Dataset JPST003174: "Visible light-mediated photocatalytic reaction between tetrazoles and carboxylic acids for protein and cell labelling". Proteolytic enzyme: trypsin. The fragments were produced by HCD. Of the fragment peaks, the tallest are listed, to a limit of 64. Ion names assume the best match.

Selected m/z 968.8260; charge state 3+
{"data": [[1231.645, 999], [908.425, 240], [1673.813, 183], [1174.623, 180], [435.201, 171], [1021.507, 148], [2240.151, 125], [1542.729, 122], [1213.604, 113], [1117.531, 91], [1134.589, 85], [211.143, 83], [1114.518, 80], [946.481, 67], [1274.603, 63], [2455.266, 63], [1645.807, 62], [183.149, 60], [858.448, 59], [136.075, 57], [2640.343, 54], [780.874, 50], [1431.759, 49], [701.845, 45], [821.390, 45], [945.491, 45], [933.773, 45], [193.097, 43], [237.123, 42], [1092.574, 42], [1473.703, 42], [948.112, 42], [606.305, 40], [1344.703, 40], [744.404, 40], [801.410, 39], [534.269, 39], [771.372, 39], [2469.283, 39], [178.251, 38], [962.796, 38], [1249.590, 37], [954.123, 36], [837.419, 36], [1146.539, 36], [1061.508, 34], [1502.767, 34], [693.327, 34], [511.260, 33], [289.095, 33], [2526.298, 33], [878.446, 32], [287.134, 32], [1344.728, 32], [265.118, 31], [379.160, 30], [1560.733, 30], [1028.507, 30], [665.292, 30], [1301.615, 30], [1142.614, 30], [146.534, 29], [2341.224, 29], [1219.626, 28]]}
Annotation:
136.075 immonium Y
183.149 int(LP-CO)
211.143 int(LP)
237.123 a2+
265.118 b2+
287.134 int(TNA)
379.160 b3+
511.260 y8++
606.305 y4+
665.292 b6+
693.327 b12-NH3++
701.845 b12++
780.874 b14++
821.390 y6+
837.419 b15++
908.425 y7+
1021.507 y8+
1134.589 y9+
1146.539 b10+
1219.626 y21-NH3++
1231.645 y10+
1274.603 b11+
1344.728 y11+
1431.759 y12+
1473.703 b13+
1542.729 b14-H2O+
1560.733 b14+
1673.813 b15+
2240.151 y19+
2341.224 y20+
2455.266 y21+
2526.298 y22+
2640.343 y23+
Proposed peptides: {"YTNANTPDRLQQASLPLLSNTNC[Carbamidomethyl]K[Carbamidomethyl]K": "more likely than not"}
Precursor neutral mass: 2903.456 Da